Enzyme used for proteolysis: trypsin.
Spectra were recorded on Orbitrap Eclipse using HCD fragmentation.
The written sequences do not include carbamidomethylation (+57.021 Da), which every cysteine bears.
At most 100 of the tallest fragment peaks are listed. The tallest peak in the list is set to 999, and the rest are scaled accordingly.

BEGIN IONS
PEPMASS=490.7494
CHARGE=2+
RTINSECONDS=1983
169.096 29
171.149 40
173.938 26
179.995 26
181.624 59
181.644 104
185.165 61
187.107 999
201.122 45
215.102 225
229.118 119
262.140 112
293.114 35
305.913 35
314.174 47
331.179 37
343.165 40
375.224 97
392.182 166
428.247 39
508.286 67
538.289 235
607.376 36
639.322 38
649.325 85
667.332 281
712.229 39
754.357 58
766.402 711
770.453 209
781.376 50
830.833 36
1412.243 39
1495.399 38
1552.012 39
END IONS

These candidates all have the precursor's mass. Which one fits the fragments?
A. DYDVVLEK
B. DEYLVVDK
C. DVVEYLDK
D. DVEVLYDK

(C)
Matched b and y ions: 0 for A, 1 for B, 7 for C and 4 for D.

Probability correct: 99%
Peaks accounted for: [(262.140, "y2 +DK"), (375.224, "y3 +L"), (538.289, "y4 +Y"), (667.332, "y5 +E"), (766.402, "y6 +V"), (215.102, "b2 +DV"), (314.174, "b3 +V"), (649.325, "y5-H2O"), (187.107, "a2"), (201.122, "int. VE-CO"), (229.118, "int. VE"), (293.114, "int. EY"), (392.182, "int. VEY")]